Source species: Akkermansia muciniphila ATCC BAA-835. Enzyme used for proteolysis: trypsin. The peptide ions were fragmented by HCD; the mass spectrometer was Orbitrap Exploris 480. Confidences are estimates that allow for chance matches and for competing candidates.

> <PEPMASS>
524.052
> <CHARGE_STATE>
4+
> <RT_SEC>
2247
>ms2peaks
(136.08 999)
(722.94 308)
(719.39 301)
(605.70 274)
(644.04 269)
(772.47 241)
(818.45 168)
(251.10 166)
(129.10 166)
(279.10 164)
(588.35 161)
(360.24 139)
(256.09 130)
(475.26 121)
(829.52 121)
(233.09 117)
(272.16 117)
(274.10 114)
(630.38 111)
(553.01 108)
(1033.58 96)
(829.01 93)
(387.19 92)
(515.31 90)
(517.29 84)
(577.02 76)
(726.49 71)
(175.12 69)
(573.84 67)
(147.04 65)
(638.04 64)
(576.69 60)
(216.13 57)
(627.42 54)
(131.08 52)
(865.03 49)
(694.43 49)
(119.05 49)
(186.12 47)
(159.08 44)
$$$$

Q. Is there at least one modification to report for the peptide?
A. None to report.

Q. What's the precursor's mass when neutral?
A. 2092.179 Da, where the mass equals 4 times (m/z − 1.00728).

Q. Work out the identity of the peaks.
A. 131.08 is internal SA-28, 136.08 is immonium Y, 159.08 is internal SA, 175.12 is y1, 186.12 is internal GK, 216.13 is internal SK, 251.10 is a2, 256.09 is internal DSA-18, 272.16 is internal SAL, 274.10 is internal DSA, 279.10 is b2, 360.24 is y3, 387.19 is internal DSAL, 475.26 is y4, 515.31 is y14^3+, 517.29 is y9^2+, 553.01 is y15^3+, 573.84 is y10^2+, 576.69 is y16^3+, 577.02 is y16^3+ isotope, 588.35 is y5, 605.70 is y17^3+, 630.38 is y11^2+, 644.04 is y18^3+, 694.43 is y12^2+, 719.39 is y6, 722.94 is y13^2+, 772.47 is y14^2+, 818.45 is y7, 829.01 is y15^2+, 829.52 is y15^2+ isotope, 1033.58 is y9

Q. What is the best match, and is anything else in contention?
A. {"YDSALVGKLISKVMLDGKR": 0.99}